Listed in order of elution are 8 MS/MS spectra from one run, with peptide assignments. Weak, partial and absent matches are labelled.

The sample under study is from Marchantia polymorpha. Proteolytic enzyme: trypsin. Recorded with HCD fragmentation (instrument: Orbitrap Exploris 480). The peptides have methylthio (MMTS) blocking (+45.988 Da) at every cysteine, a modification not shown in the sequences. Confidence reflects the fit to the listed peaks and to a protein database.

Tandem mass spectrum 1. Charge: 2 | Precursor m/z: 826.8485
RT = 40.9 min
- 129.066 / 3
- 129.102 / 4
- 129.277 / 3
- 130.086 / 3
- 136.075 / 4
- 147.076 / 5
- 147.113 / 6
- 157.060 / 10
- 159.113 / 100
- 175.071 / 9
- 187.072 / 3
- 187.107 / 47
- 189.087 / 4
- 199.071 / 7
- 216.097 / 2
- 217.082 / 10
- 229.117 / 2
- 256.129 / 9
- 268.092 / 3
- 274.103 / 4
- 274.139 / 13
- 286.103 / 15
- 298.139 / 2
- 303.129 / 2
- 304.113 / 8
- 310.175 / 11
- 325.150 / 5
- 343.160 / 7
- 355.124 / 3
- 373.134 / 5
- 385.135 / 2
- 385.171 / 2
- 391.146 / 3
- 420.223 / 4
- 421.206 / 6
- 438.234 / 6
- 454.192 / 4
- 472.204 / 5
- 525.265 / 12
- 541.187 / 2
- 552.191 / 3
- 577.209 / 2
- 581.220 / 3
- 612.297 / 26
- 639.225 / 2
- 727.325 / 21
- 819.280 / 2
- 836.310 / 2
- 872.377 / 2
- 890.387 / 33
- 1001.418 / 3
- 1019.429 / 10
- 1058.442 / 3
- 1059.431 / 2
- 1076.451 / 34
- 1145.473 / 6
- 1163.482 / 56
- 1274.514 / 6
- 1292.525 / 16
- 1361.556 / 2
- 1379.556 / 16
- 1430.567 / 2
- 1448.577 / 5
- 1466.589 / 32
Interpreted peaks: a(2) at 159.113, y(10) at 1163.482, b(2) at 187.107, y(9) at 1076.451, y(7) at 890.387, y(13) at 1466.589, y(5) at 612.297, y(6) at 727.325, y(12) at 1379.556, y(11) at 1292.525, int(SSE-H2O) at 286.103, b(3) at 274.139, y(4) at 525.265, y(2) at 310.175, int(SS-H2O) at 157.060, int(SE) at 217.082, y(8) at 1019.429, b(3)-H2O at 256.129, int(SS) at 175.071, int(SSE) at 304.113, int(SE-H2O) at 199.071, b(4)-H2O at 343.160, y(3) at 438.234, y(1) at 147.113, y(11)-H2O at 1274.514, y(10)-H2O at 1145.473, y(3)-NH3 at 421.206, int(SS-CO) at 147.076, y(13)-H2O at 1448.577, b(5)-H2O at 472.204, Y immonium at 136.075, y(1)-H2O at 129.102, y(3)-H2O at 420.223, int(SE-CO) at 189.087, int(ESG) at 274.103, int(GE) at 187.072, y(1)-NH3 at 130.086, y(9)-H2O at 1058.442, int(SSES) at 391.146, y(8)-H2O at 1001.418, y(12)-H2O at 1361.556, int(SSQ) at 303.129, int(SQ) at 216.097, y(7)-H2O at 872.377, y(9)-NH3 at 1059.431
Putative IDs:
- SVSSESGEYDSSQYK | very high
Molecular formula: C68H101N17O31
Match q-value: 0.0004
Protein: non-specific serine/threonine protein kinase (AXG93_4170s1090, A0A176VL24)
Residues: 493-507

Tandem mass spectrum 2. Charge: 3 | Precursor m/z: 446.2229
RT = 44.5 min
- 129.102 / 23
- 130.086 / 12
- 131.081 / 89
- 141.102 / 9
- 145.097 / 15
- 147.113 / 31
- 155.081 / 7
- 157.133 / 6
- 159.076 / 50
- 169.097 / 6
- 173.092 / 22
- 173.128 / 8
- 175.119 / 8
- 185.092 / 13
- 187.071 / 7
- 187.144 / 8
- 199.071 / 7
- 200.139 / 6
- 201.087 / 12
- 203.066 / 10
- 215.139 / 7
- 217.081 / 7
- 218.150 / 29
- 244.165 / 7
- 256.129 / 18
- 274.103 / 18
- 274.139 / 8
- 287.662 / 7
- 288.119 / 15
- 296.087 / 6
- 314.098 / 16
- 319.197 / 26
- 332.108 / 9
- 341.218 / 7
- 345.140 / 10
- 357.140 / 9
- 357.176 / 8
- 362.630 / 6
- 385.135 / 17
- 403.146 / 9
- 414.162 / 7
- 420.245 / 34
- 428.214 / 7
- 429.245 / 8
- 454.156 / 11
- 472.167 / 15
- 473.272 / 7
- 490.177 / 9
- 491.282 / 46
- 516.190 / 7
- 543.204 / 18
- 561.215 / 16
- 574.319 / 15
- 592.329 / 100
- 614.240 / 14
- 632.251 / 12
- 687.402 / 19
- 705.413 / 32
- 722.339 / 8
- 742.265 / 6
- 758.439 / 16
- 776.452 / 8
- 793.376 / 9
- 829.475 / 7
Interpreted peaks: y(6) at 592.329, a(2) at 131.081, b(2) at 159.076, y(5) at 491.282, y(4) at 420.245, y(7) at 705.413, y(1) at 147.113, y(2) at 218.150, y(3) at 319.197, y(1)-H2O at 129.102, int(TA) at 173.092, y(7)-H2O at 687.402, int(TAT-H2O) at 256.129, b(6)-H2O at 543.204, int(SDA) at 274.103, b(6) at 561.215, y(8)-H2O at 758.439, int(ESD-H2O) at 314.098, b(3) at 288.119, b(5)-H2O at 472.167, int(TA-CO) at 145.097, y(6)-H2O at 574.319, b(7)-H2O at 614.240, int(AE) at 201.087, b(7) at 632.251, y(1)-NH3 at 130.086, int(SD) at 203.066, int(SDAA) at 345.140, b(5) at 490.177, b(4)-H2O at 357.140, int(ESD) at 332.108, int(AESD) at 403.146, int(TAT) at 274.139, int(LT-CO) at 187.144, y(8) at 776.452, int(ES-H2O) at 199.071, int(DA) at 187.071, int(LT) at 215.139, y(5)-H2O at 473.272, int(ES) at 217.081, int(TA-H2O) at 155.081, y(6)-H2O++ at 287.662, y(9)-H2O at 829.475, y(2)-H2O at 200.139
Putative IDs:
- SAESDAALTATTAK | very high
Molecular formula: C54H93N15O24
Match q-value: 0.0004
Protein: Uncharacterized protein (MARPO_0112s0050, A0A2R6WC40)

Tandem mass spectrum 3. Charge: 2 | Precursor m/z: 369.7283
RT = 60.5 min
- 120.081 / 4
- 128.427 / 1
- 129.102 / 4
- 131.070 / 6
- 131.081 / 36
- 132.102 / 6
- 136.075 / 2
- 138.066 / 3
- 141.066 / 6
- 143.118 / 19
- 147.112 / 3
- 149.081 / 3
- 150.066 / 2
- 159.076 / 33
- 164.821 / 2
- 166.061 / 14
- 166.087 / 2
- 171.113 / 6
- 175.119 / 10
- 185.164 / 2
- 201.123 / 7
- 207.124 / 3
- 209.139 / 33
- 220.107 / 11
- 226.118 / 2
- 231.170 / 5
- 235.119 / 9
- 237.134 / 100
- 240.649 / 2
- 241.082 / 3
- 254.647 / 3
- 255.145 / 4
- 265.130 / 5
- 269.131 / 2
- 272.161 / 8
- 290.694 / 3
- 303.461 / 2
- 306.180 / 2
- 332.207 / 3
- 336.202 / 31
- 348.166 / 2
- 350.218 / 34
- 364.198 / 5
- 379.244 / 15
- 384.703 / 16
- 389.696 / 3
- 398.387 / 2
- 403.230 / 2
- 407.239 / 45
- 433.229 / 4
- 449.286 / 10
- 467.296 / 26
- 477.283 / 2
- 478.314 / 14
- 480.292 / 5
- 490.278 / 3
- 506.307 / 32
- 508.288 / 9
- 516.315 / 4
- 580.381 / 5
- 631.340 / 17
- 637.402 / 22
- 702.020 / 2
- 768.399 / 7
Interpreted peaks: int(GIVH) at 407.239, a(2) at 131.081, y(3)-H2O at 350.218, b(2) at 159.076, int(VHV) at 336.202, y(4) at 467.296, y(6) at 637.402, y(4)-H2O at 449.286, b(5) at 508.288, b(3) at 272.161, b(2)-H2O at 141.066, y(1) at 132.102, y(5) at 580.381, a(5) at 480.292, y(2) at 231.170, b(5)-H2O at 490.278, b(5)++ at 254.647, y(5)++ at 290.694
Putative IDs:
- TGIVHVL | high
Molecular formula: C34H59N9O9
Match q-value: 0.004

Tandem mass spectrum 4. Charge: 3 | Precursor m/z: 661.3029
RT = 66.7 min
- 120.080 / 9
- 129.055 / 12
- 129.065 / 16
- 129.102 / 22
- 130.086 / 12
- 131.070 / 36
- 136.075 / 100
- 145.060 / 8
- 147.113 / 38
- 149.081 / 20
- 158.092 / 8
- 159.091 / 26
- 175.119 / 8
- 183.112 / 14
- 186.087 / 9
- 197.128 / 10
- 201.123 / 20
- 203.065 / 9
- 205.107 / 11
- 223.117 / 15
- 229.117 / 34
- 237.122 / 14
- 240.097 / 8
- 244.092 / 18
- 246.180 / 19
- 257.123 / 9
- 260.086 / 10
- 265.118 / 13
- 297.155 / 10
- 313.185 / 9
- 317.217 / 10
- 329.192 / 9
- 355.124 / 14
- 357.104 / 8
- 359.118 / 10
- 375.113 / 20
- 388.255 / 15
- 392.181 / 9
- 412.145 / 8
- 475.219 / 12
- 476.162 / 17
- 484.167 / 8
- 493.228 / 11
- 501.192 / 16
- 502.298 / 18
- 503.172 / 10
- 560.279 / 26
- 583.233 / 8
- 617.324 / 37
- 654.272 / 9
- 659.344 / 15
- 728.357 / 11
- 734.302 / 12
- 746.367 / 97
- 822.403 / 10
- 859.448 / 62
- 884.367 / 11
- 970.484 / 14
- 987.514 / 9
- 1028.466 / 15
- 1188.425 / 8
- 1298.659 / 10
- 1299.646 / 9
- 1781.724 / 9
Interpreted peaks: Y immonium at 136.075, y(7) at 746.367, y(8) at 859.448, y(1) at 147.113, y(6) at 617.324, b(2) at 229.117, y(1)-H2O at 129.102, int(N(deam)GSD) at 375.113, a(2) at 201.123, y(2) at 246.180, int(DQ) at 244.092, y(5) at 502.298, y(4) at 388.255, y(9)-NH3 at 970.484, int(YT-CO) at 237.122, int(YT) at 265.118, y(1)-NH3 at 130.086, b(7)-H2O at 734.302, b(4)-H2O at 475.219, b(4) at 493.228, y(7)-H2O at 728.357, y(3) at 317.217, int(EDN) at 359.118, int(N(deam)GS) at 260.086, int(NA) at 186.087, y(9) at 987.514, b(3) at 392.181, int(SD) at 203.065, int(QQ) at 257.123, int(GS) at 145.060, int(NA-CO) at 158.092
Putative IDs:
- LDYTN(deam)GSDQQLEDNAAVK | high
Molecular formula: C82H128N22O35
Protein: SRP54-type proteins GTP-binding domain-containing protein (AXG93_2374s1200, A0A176WI44)
Residues: 283-300

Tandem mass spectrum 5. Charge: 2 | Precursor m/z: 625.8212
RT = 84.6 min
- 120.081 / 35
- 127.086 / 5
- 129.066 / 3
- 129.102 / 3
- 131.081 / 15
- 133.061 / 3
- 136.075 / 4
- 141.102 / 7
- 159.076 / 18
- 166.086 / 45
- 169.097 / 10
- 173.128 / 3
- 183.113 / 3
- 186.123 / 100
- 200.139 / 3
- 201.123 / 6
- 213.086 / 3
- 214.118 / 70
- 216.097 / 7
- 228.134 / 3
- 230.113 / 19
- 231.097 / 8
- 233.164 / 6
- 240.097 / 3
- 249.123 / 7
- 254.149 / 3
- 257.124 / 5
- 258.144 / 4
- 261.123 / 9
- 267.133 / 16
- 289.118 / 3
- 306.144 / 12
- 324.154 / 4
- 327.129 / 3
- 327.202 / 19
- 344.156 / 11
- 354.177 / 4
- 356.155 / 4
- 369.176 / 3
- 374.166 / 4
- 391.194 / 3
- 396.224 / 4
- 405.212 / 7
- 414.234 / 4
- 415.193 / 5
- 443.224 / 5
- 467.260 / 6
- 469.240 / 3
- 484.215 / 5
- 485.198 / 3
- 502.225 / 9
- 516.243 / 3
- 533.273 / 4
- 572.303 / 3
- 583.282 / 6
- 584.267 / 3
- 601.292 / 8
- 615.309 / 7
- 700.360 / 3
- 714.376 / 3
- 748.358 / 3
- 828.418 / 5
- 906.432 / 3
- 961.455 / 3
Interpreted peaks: a(2) at 186.123, b(2) at 214.118, y(1) at 166.086, F immonium at 120.081, b(3) at 327.202, int(SA) at 159.076, y(2) at 267.133, int(SA-CO) at 131.081, y(3)-H2O at 306.144, int(SQQ) at 344.156, int(SQ) at 216.097, y(2)-H2O at 249.123, y(4)-H2O at 405.212, b(5)-H2O at 467.260, int(IS) at 201.123, int(QQ) at 257.124, b(8) at 828.418, int(SQQV) at 443.224, int(ASQQ) at 415.193, b(4) at 414.234, b(4)-H2O at 396.224, int(VGT) at 258.144, int(SASQ) at 374.166, y(5)-H2O at 533.273, y(3) at 324.154, int(QV) at 228.134, b(7) at 700.360, y(7)-H2O at 748.358, int(IS-CO) at 173.128, int(IS-H2O) at 183.113, int(QV-CO) at 200.139, y(9)-H2O at 906.432, b(6) at 572.303
Putative IDs:
- NVISASQQVGTF | very high
Molecular formula: C54H87N15O19
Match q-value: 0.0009
Protein: Uncharacterized protein (AXG93_2381s1380, A0A176VQ56)
Residues: 367-378

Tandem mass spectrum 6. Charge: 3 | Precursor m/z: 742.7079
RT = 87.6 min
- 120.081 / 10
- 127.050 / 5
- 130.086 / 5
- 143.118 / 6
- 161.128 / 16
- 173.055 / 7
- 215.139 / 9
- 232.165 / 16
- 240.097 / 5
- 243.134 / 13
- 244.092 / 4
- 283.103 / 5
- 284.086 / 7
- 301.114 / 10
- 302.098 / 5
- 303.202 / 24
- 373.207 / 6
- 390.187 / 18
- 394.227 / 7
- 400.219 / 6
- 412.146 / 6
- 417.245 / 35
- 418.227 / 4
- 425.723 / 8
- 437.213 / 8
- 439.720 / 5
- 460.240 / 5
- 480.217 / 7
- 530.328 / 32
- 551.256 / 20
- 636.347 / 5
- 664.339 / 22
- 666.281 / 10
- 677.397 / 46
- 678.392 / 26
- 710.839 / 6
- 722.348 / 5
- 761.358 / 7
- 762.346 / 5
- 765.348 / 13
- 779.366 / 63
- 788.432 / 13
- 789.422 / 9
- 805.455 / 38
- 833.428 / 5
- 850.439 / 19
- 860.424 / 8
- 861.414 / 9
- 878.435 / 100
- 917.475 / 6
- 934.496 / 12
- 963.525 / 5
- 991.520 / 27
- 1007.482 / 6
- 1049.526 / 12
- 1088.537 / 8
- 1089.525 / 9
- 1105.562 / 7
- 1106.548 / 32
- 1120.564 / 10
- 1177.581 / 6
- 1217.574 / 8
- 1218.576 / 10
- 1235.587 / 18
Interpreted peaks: b(8) at 878.435, y(18)++ at 991.520, a(8) at 850.439, b(7) at 765.348, b(6) at 666.281, b(8)-NH3 at 861.414, b(8)-H2O at 860.424, b(4) at 480.217, y(10) at 1177.581, y(1)-NH3 at 130.086, b(8)++ at 439.720, b(2) at 244.092
Putative IDs:
- QDHVDAVLGLM(ox)DRLGHPAHK selected as M+1 | low

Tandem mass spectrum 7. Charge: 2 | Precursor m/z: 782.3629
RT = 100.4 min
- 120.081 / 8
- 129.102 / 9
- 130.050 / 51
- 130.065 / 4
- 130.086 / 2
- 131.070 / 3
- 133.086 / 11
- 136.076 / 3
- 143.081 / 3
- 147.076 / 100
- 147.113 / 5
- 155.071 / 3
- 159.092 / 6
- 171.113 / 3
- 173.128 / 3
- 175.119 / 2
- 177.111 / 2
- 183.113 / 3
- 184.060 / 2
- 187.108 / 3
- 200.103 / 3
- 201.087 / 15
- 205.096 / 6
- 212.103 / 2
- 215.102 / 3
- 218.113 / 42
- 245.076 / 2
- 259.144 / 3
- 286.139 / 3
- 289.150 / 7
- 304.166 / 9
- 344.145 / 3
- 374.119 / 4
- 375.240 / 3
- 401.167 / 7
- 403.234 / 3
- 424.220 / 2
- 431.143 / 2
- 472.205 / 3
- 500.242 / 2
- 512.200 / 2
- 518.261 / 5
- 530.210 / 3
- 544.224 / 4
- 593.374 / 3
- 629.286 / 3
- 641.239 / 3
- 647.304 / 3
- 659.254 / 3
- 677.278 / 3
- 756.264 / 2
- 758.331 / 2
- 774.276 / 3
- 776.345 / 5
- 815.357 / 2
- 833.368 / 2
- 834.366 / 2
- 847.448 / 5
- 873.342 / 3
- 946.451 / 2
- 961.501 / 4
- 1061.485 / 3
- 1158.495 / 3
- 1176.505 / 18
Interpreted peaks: y(1) at 147.076, y(1)-NH3 at 130.050, y(2) at 218.113, b(11) at 1176.505, y(2)-NH3 at 201.087, b(3) at 304.166, F immonium at 120.081, y(3) at 289.150, int(GLDD) at 401.167, b(2) at 205.096, b(5) at 518.261, b(7) at 776.345, int(DEE) at 374.119, y(2)-H2O at 200.103, int(AA) at 143.081, b(4) at 403.234, b(10) at 1061.485, a(4) at 375.240, int(GLD) at 286.139, int(VD) at 215.102, int(VDE) at 344.145, int(VD-CO) at 187.108, b(6)-H2O at 629.286, int(GL) at 171.113, b(6) at 647.304, b(11)-H2O at 1158.495, b(7)-H2O at 758.331, b(9) at 946.451, b(8)-H2O at 815.357, int(DE) at 245.076, int(DEEG) at 431.143, b(8) at 833.368
Putative IDs:
- FGVVDEEGLDDVAAQ | very high
Molecular formula: C67H102N16O27
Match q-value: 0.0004
Protein: AAA+ ATPase domain-containing protein (AXG93_146s1020, A0A176W7G6)
Residues: 401-415

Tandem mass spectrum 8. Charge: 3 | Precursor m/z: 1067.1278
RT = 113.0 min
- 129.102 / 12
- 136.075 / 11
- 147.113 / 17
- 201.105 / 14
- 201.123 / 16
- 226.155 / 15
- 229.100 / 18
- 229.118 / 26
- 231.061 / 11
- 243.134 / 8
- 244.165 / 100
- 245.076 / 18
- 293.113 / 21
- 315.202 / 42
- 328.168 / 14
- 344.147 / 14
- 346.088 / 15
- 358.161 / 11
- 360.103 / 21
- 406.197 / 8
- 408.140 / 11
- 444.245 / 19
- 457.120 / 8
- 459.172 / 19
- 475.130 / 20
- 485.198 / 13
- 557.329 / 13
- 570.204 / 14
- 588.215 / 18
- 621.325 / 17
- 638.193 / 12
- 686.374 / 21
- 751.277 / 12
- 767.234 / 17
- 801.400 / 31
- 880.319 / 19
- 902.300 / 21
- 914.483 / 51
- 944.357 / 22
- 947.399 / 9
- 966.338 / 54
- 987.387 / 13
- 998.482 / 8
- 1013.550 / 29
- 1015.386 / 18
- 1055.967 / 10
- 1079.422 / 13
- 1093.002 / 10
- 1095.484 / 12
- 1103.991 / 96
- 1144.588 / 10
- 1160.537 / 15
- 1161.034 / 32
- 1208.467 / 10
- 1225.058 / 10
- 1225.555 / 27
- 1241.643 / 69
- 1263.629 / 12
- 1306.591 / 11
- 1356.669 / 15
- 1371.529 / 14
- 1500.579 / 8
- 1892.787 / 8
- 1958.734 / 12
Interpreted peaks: y(2) at 244.165, y(21)++ at 1103.991, y(11) at 1241.643, y(8) at 914.483, y(3) at 315.202, y(22)++ isotope at 1161.034, y(7) at 801.400, y(9) at 1013.550, y(23)++ isotope at 1225.555, b(2) at 229.118, y(6) at 686.374, int(DDE) at 360.103, int(EY) at 293.113, int(DDDE) at 475.130, y(4) at 444.245, b(7) at 880.319, b(4) at 459.172, int(DE) at 245.076, int(PM) at 229.100, b(5) at 588.215, y(11)++ at 621.325, y(1) at 147.113, a(2) at 201.123, y(12) at 1356.669, int(DDD) at 346.088, y(22)++ at 1160.537, y(2)-H2O at 226.155, int(PM-CO) at 201.105, b(3) at 344.147, int(PMV) at 328.168, b(5)-H2O at 570.204, y(5) at 557.329, y(21)-NH3++ at 1095.484, b(18) at 1958.734, b(6) at 751.277, y(1)-H2O at 129.102, int(IDE) at 358.161, int(DD) at 231.061, Y immonium at 136.075, y(24)++ at 1306.591, int(DEY) at 408.140, y(10) at 1144.588, y(23)++ at 1225.058, int(YEL) at 406.197, int(EL) at 243.134
Putative IDs:
- LDDDEYELPGSNEAGSEDPMVIDELEAPK with a sodium ion in place of a proton (+21.982 Da) (unlocalised) | high